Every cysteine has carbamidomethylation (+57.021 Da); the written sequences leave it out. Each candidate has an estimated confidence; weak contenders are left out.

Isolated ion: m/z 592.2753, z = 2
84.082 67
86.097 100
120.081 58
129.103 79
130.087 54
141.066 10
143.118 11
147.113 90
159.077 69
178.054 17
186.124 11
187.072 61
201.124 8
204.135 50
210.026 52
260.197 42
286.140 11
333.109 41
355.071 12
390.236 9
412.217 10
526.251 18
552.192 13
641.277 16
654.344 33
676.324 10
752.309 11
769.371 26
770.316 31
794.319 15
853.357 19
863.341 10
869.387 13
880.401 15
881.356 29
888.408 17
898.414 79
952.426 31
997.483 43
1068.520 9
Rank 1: DAVEDLESVGK with a sodium ion in place of a proton (+21.982 Da) (unlocalised), 90%
From protein: Dermcidin (DCD, P81605); Taxon: Homo sapiens; Neutral mass: 1182.536 Da
Assigned peaks: 147.11 y1, 204.14 y2, 390.24 y4, 769.37 y7, 898.41 y8, 997.48 y9, 1068.52 y10, 187.07 b2, 286.14 b3, 552.19 b5, 794.32 b7, 881.36 b8, 129.10 y1-H2O, 130.09 y1-NH3, 186.12 y2-H2O, 880.40 y8-H2O, 526.25 y10-NH3++, 863.34 b8-H2O, 159.08 a2, 853.36 a8, 84.08 Imm-K-NH3, 86.10 Imm-L/I

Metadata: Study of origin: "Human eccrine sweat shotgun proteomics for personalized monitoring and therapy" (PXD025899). The origin of the sample is Homo sapiens. Sample conditions: material: eccrine sweat; clinical group: healthy. Protein digestion was performed with trypsin. The mass spectrometer used for acquisition was Q Exactive Plus. Fragments with a clear isotope pattern were recalculated as singly charged ions.